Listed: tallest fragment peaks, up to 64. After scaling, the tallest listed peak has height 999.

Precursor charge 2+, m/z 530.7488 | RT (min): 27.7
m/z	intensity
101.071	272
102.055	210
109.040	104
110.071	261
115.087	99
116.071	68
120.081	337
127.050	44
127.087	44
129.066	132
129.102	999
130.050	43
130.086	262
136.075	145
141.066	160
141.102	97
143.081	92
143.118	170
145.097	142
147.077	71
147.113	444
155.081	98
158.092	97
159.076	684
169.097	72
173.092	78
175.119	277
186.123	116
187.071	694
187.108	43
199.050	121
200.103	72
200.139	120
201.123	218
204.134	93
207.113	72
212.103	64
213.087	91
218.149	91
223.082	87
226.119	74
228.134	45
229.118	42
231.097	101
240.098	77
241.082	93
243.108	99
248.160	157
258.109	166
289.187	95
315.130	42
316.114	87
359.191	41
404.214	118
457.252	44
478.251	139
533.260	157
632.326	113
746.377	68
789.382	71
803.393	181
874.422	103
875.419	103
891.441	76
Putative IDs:
1. DAAGNVQ(+0.98)DAAK | 98%
Modified residues: deamidation on Q7; Theoretical neutral mass: 1059.4833 Da; Error: -0.2 ppm; Matched intensity: 51%; Backbone bonds with an ion: 9 of 10; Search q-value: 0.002; From protein: Antifreeze protein (D9Q98_007843, A0A9D4THP8); Taxon: Chlorella vulgaris; Measured neutral mass: 1059.483 Da
Peak identities:
129.102: y1-18
130.086: y1-17
147.113: y1
159.076: a2
187.071: b2
200.103: int. AAG
200.139: y2-18
201.123: y2-17
218.149: y2
240.098: b3-18
243.108: int. AGN
258.109: b3
289.187: y3
315.130: b4
316.114: int. Q(+0.98)DA
404.214: y4
533.260: y5
632.326: y6
803.393: y8
874.422: y9
875.419: y9 isotope

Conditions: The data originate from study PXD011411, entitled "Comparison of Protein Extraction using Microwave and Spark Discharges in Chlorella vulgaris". Sample organism: Chlorella vulgaris. Sample details: material: whole cells; treatment: spark discharge; extract: pellet; time: directly processed. Protease used: trypsin. Acquisition details: instrument Q Exactive, fragmentation HCD.